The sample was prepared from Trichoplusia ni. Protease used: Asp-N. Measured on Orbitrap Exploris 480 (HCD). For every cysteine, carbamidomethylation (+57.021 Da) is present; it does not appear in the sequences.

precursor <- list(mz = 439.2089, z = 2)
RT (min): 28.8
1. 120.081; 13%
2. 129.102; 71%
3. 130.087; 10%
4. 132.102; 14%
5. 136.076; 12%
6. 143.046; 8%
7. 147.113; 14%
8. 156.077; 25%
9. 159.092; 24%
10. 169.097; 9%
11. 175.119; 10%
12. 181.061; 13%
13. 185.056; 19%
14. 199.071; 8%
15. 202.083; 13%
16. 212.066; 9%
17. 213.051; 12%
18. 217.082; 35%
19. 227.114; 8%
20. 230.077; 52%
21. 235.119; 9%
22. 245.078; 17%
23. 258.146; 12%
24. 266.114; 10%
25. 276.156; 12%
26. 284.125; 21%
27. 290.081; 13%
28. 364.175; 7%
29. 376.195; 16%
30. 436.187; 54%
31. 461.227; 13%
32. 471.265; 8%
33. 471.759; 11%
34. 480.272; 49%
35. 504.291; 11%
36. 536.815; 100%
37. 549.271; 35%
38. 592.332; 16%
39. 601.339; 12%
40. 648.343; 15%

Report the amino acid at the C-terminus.
Lysine, i.e. K.

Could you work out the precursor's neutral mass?
A neutral mass of 876.403 Da follows from (m/z − 1.00728) × 2.

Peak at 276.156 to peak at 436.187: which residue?
The observed gap, 160.031, agrees with the residue mass of cysteine (C) with carbamidomethylation, 160.031.

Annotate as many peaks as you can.
147.113 y1 +K, 276.156 y2 +E, 436.187 y3 +C, 549.271 y4 +L, 648.343 y5 +V, 230.077 b2 +DN, 129.102 y1-H2O, 130.087 y1-NH3, 258.146 y2-H2O, 212.066 b2-H2O, 213.051 b2-NH3, 202.083 a2

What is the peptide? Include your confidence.
1. DNVLCEK, 0.99

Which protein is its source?
Protein LSM12 homolog A-like (LOC113491639, A0A7E5V8A1), residues 149 to 155.

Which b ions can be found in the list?
b2.

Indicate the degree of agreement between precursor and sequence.
The expected m/z is 439.2078, making the error +2.4 ppm.